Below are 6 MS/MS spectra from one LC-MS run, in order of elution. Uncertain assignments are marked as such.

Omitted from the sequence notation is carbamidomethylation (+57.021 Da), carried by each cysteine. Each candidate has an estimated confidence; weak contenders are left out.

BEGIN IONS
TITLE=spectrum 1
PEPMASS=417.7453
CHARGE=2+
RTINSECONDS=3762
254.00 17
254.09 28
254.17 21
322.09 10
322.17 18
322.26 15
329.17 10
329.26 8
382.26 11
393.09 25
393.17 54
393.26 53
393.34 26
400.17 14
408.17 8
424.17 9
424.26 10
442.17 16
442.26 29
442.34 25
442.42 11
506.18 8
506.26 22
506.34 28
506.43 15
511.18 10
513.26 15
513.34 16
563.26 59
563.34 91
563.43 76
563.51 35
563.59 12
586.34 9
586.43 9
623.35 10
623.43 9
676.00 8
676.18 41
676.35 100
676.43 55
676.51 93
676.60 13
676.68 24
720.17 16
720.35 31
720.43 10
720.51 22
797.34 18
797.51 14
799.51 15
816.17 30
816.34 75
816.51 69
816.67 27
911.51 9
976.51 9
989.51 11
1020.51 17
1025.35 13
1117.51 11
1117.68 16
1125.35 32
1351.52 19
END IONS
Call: TGLAAVFR
Certainty: about even
Next best: TGLAVAFR (less likely)
The order of two neighbouring residues is in doubt.
Fragment ions for the leading candidate:
* 254.09 = b3-H2O
* 322.17 = y2
* 513.34 = b6
* 563.34 = y5
* 676.35 = y6

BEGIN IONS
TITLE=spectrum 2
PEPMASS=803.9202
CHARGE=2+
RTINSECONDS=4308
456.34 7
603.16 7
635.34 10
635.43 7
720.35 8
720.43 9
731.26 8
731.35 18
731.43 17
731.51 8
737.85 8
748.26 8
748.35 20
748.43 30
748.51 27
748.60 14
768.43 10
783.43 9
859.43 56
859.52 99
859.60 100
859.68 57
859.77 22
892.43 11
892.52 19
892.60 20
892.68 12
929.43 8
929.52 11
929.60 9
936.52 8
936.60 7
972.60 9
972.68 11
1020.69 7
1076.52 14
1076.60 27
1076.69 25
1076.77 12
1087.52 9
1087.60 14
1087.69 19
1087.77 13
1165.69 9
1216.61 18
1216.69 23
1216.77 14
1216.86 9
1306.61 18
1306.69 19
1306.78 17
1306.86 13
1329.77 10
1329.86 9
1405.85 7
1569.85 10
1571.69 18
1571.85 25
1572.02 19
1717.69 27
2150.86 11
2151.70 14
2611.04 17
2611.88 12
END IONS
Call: YNIEDIPVQSTISK
Certainty: highly likely
Backbone bonds with an ion: 5 of 13
Fragment ions:
* 635.34 = b5
* 720.43 = a6
* 731.35 = b6-NH3
* 748.43 = b6
* 859.60 = y8
* 972.68 = y9
* 1087.69 = y10
* 1216.69 = y11
* 1329.77 = y12

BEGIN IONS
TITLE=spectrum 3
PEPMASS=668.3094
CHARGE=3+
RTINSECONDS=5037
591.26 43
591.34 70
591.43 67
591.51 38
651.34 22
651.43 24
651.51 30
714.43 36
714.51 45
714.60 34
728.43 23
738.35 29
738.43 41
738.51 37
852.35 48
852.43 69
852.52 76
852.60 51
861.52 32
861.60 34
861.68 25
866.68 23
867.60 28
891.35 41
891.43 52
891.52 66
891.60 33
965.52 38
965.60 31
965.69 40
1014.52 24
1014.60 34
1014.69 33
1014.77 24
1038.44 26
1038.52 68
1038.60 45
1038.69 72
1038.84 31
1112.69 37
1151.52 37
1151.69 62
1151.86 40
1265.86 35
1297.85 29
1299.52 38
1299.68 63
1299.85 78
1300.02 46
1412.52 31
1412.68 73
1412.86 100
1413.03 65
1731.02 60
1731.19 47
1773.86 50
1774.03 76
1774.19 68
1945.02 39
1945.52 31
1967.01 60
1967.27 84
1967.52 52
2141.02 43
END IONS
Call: LQDEQNYFINFSEEAR
Certainty: highly likely
Backbone bonds with an ion: 6 of 15
Fragment ions:
* 591.34 = y5
* 728.43 = b6
* 738.43 = y6
* 852.52 = y7
* 891.52 = b7
* 965.69 = y8
* 1038.69 = b8
* 1112.69 = y9
* 1151.69 = b9
* 1265.86 = b10
* 1412.86 = b11

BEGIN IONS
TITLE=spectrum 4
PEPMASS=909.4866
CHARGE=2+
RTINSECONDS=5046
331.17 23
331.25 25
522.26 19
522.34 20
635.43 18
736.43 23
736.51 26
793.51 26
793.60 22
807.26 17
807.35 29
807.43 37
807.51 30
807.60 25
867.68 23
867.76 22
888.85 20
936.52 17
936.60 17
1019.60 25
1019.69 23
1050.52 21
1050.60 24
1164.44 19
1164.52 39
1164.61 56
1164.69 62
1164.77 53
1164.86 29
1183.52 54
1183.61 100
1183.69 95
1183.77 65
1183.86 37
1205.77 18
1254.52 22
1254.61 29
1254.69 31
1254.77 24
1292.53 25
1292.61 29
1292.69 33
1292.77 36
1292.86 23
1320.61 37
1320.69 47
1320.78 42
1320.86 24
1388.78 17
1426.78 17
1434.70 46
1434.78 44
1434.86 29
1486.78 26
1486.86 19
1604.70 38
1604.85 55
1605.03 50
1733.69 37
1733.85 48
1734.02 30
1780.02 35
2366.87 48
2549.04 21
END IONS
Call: VLEALQNNEATLEFVK
Certainty: highly likely
Backbone bonds with an ion: 8 of 15
Fragment ions:
* 522.34 = y4
* 635.43 = y5
* 736.51 = y6
* 807.43 = y7
* 936.52 = y8
* 1050.60 = y9
* 1164.69 = y10
* 1183.61 = b11
* 1292.77 = y11
* 1388.78 = y12-NH3

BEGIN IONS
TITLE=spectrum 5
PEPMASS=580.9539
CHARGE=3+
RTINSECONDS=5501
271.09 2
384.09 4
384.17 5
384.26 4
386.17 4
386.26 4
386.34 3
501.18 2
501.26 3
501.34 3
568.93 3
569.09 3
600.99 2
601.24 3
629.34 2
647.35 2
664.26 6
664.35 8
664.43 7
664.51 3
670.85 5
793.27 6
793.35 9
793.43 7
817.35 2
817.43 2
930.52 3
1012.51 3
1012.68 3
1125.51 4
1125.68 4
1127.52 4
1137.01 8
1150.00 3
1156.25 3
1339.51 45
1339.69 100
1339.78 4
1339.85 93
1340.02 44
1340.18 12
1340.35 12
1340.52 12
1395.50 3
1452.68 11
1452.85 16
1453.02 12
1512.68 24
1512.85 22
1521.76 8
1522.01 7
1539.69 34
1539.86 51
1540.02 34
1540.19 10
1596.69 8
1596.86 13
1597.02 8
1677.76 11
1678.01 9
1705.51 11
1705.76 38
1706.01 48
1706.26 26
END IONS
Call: DIFGTISTIEYDPNR
Certainty: highly likely
Backbone bonds with an ion: 6 of 14
Fragment ions:
* 386.26 = y3
* 501.26 = y4
* 629.34 = b6-H2O
* 664.35 = y5
* 793.35 = y6
* 817.43 = b8-H2O
* 930.52 = b9-H2O
* 1452.85 = b13
* 1512.68 = y13

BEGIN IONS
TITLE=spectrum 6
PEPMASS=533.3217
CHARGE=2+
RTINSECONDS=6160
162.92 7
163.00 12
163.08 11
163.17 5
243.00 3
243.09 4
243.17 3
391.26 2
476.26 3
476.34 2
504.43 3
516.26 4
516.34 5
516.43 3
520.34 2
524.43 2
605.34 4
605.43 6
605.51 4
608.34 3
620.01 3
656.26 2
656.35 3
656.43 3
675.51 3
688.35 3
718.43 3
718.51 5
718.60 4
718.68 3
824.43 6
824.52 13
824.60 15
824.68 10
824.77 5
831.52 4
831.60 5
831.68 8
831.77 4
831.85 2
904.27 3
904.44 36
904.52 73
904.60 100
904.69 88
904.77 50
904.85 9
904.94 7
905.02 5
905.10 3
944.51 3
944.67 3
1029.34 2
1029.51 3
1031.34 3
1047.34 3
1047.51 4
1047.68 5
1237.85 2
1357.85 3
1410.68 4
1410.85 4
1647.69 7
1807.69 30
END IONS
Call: FSIITLFPK
Certainty: highly likely
Backbone bonds with an ion: 5 of 8
Fragment ions:
* 391.26 = y3
* 504.43 = y4
* 524.43 = precursor-H2O²⁺
* 605.43 = y5
* 675.51 = b6
* 718.51 = y6
* 831.68 = y7

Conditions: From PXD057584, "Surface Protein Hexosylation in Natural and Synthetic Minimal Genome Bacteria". Organisms in this study: Mycoplasmoides genitalium G37 and Mycoplasma mycoides subsp. capri str. GM12. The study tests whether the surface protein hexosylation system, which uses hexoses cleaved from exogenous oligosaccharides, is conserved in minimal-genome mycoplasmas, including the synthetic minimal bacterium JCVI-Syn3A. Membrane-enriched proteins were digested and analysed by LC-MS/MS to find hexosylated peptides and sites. Stationary-phase cells grown in SP4 with maltose, PBS-washed, osmotically lysed, membranes pelleted at 36,000 x g; Rapigest, reduction/alkylation, trypsin/Lys-C digest, C18 cleanup; nanoLC C18 on Orbitrap Velos Pro, top-18 CID DDA. Sample details: strain: JCVI-Syn3A; material: membrane-enriched cell fraction; genotype: synthetic minimal genome; medium: SP4 medium with 3 mg/mL maltose; time: stationary phase; extract: trypsin/Lys-C digest, C18 cleanup. enzyme=trypsin. The measurements were made on LTQ Orbitrap Velos Pro. MS2 resolution: low (0.5 m/z tolerance).